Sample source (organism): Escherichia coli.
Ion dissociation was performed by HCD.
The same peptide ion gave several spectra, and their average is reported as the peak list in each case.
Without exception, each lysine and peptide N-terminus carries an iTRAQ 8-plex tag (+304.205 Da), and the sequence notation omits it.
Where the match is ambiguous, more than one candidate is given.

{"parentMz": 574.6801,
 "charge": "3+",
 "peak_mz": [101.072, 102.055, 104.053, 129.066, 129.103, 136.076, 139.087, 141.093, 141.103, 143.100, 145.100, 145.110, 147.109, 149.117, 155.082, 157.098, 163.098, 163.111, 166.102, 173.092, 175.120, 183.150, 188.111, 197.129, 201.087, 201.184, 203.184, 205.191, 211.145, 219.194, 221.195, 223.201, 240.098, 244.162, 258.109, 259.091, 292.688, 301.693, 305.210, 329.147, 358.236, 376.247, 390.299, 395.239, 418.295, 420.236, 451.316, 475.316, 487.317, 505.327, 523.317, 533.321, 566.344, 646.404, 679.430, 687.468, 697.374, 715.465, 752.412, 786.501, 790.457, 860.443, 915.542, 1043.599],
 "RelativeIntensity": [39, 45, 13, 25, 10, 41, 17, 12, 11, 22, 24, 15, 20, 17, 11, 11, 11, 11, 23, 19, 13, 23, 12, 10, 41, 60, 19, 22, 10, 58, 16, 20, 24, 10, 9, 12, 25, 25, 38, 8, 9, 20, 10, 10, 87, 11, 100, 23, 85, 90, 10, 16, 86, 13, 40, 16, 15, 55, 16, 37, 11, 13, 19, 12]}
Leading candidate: LSPIAEQLDK
Probability correct: 99%
Modified residues: only the fixed ones
Order taken from the database: P3-I4
Assignments: 451.316 [y1]; 566.344 [y2]; 679.430 [y3]; 418.295 [b1]; 505.327 [b2]; 715.465 [b4]; 786.501 [b5]; 915.542 [b6]; 1043.599 [b7]; 790.457 [y4-NH3]; 395.239 [y4-H2O(2+)]; 487.317 [b2-H2O]; 390.299 [a1]; 687.468 [a4]; 329.147 [int. AEQ]; 101.072 [imm. Q]; 102.055 [imm. E]; 305.210 [cleaved tag]